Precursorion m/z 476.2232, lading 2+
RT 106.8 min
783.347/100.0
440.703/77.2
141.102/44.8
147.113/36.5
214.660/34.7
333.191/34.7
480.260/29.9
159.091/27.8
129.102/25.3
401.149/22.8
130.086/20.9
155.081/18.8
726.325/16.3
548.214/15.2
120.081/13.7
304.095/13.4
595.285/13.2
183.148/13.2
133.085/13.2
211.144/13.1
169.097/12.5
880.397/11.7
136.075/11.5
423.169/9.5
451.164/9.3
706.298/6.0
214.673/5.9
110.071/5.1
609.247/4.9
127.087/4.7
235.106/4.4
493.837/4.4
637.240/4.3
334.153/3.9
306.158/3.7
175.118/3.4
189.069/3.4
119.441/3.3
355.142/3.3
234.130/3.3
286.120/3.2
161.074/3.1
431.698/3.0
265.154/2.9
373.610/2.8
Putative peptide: APGMDFWK
Chance of being right: 0.99
Competing matches: none
PTMs: none
Calculated monoisotopic mass: 950.4320 Da
Backbone bonds with an ion: 7 of 7
Measured neutral mass: 950.432 Da
Peaks accounted for:
783.347/100.0 "y(6)+"
440.703/77.2 "y(7)++"
141.102/44.8 "a(2)+"
147.113/36.5 "y(1)+"
214.660/34.7 "?"
333.191/34.7 "y(2)+"
480.260/29.9 "y(3)+"
159.091/27.8 "imm(W)"
129.102/25.3 "y(1)-H2O+"
401.149/22.8 "int(PGMD)"
130.086/20.9 "y(1)-NH3+"
155.081/18.8 "int(PG)"
726.325/16.3 "y(5)+"
548.214/15.2 "int(PGMDF)"
120.081/13.7 "imm(F)"
304.095/13.4 "int(GMD)"
595.285/13.2 "y(4)+"
183.148/13.2 "?"
133.085/13.2 "?"
211.144/13.1 "?"
169.097/12.5 "b(2)+"
880.397/11.7 "y(7)+"
136.075/11.5 "?"
423.169/9.5 "?"
451.164/9.3 "int(GMDF)"
706.298/6.0 "?"
214.673/5.9 "?"
110.071/5.1 "?"
609.247/4.9 "?"
127.087/4.7 "int(PG-CO)"
235.106/4.4 "?"
493.837/4.4 "?"
637.240/4.3 "?"
334.153/3.9 "int(FW)"
306.158/3.7 "int(FW-CO)"
175.118/3.4 "?"
189.069/3.4 "int(GM)"
119.441/3.3 "?"
355.142/3.3 "?"
234.130/3.3 "?"
286.120/3.2 "int(PGM)"
161.074/3.1 "int(GM-CO)"
431.698/3.0 "y(7)-H2O++"
265.154/2.9 "?"
373.610/2.8 "?"

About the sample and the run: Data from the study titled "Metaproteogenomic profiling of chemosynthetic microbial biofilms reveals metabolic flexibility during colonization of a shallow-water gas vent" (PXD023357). Peptides were generated by digestion with trypsin.